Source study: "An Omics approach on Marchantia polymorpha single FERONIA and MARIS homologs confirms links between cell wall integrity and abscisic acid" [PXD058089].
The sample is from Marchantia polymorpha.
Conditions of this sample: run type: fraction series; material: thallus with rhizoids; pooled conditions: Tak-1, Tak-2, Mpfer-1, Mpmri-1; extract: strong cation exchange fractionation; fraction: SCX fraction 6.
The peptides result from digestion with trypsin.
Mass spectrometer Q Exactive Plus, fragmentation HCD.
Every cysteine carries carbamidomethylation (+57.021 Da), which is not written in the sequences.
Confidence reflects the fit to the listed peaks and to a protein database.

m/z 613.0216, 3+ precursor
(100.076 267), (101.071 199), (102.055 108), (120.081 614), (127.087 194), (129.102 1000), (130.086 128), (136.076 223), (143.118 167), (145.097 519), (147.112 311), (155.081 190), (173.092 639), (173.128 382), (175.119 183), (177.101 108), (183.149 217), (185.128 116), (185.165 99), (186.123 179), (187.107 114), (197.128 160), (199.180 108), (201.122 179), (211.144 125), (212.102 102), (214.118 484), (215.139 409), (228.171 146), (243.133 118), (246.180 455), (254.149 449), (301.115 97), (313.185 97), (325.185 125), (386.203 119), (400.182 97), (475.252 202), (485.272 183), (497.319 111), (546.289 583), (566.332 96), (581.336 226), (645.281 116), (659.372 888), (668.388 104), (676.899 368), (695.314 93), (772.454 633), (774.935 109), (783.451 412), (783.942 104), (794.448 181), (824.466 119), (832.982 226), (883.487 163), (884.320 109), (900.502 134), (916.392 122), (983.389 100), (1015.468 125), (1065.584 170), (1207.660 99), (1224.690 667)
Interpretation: ATVNVKPNLQIIANDVK (99%)
PTMs: none
Theoretical neutral mass: 1836.0469 Da
Mass error: -2.1 ppm
Matched intensity: 73%
Backbone bonds with an ion: 13 of 16
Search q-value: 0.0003
Peak assignments: 101.071 = Imm-Q, 129.102 = y1-H2O, 130.086 = y1-NH3, 145.097 = a2, 147.112 = y1, 155.081 = b2-H2O, 173.092 = b2, 173.128 = int. TV-CO, 185.128 = int. IA, 186.123 = int. VN-CO, 201.122 = int. TV, 212.102 = int. PN, 214.118 = int. VN, 228.171 = y2-H2O, 246.180 = y2, 254.149 = b3-H2O, 301.115 = int. AND, 313.185 = int. VNV, 325.185 = int. PNL, 386.203 = b4, 400.182 = int. ANDV, 475.252 = y4, 485.272 = b5, 546.289 = y5, 566.332 = int. PNLQI, 581.336 = b11-NH3^2, 659.372 = y6, 668.388 = y12-NH3^2, 676.899 = y12^2, 772.454 = y7, 774.935 = y14-NH3^2, 783.451 = y14^2, 824.466 = b8, 832.982 = y15^2, 883.487 = y8-NH3, 900.502 = y8, 1065.584 = b10, 1207.660 = y11-NH3, 1224.690 = y11